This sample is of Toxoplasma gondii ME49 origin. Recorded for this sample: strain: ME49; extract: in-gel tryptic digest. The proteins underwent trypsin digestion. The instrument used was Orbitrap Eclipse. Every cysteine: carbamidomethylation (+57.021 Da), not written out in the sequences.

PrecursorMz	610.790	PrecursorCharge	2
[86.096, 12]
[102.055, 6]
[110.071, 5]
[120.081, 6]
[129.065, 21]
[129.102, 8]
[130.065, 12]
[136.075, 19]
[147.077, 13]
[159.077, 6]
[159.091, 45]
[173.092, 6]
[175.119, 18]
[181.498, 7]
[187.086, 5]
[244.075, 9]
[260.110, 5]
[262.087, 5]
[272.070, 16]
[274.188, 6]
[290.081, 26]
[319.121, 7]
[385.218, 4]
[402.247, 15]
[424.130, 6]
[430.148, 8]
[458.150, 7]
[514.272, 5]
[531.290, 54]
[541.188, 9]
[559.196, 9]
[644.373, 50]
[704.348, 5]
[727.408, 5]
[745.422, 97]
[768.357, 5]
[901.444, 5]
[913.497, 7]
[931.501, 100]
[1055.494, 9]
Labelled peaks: y1 (175.12); y2 (274.19); y3 (402.25); y4 (531.29); y5 (644.37); y6 (745.42); y7 (931.50); b2 (290.08); y3-NH3 (385.22); y6-H2O (727.41); y7-H2O (913.50); b2-H2O (272.07); b3-H2O (458.15); b4-H2O (559.20); a1 (102.06); a2 (262.09); L/I immonium (86.10); W immonium (159.09)
Top hit: ECWTIEQVR 99%
Modifications: only the fixed ones
Chemical formula: C52H81N15O17S
Calculated mass: 1219.5656 Da
Matched intensity: 73%
Backbone bonds with an ion: 7 of 8
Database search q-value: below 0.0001
From protein: Zinc knuckle domain-containing protein (TGME49_218358, A0A125YVH5)
Protein's organism: Toxoplasma gondii
Measured neutral mass: 1219.565 Da
Residues the ladder does not order: E1-C2